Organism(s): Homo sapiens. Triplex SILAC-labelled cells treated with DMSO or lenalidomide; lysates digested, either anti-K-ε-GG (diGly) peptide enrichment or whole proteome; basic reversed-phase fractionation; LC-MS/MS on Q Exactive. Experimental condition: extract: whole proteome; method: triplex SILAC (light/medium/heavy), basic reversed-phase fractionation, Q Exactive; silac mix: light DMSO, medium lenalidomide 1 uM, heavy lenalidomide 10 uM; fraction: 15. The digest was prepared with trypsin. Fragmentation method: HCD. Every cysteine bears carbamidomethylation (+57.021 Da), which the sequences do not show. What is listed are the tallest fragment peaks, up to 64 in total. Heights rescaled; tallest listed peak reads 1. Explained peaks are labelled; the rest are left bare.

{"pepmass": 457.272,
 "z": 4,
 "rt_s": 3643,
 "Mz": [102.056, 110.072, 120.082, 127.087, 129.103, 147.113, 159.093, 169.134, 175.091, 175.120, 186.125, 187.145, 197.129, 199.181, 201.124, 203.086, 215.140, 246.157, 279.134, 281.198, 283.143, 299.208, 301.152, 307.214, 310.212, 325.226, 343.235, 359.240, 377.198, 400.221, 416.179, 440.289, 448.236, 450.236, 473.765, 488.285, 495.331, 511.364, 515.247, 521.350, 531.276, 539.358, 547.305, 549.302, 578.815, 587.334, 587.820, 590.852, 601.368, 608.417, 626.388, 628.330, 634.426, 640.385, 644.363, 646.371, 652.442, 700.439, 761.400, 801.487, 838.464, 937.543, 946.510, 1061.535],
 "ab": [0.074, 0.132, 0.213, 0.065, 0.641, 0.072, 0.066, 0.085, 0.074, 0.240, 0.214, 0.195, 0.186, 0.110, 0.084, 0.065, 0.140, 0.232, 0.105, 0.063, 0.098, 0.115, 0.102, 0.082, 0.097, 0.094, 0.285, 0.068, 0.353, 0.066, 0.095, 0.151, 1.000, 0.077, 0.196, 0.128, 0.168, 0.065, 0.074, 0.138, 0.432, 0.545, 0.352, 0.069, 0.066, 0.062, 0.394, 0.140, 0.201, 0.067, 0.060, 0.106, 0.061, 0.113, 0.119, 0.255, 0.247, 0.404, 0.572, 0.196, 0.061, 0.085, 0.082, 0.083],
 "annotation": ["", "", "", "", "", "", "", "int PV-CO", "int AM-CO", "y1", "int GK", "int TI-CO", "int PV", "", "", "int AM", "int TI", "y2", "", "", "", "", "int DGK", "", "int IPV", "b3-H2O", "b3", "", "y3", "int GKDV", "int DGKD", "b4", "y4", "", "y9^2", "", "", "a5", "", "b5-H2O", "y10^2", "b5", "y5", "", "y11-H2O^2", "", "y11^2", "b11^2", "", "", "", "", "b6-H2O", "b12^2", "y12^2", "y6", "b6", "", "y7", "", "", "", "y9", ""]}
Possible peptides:
1. KTIPVILDGKDVVAMAR	almost certain, 99%
Elemental formula: C81H144N22O23S
Intensity explained: 66%
Bond coverage: 13 of 16
Species: Homo sapiens
Order not fixed by the main ion series: K1-I3, G9-K10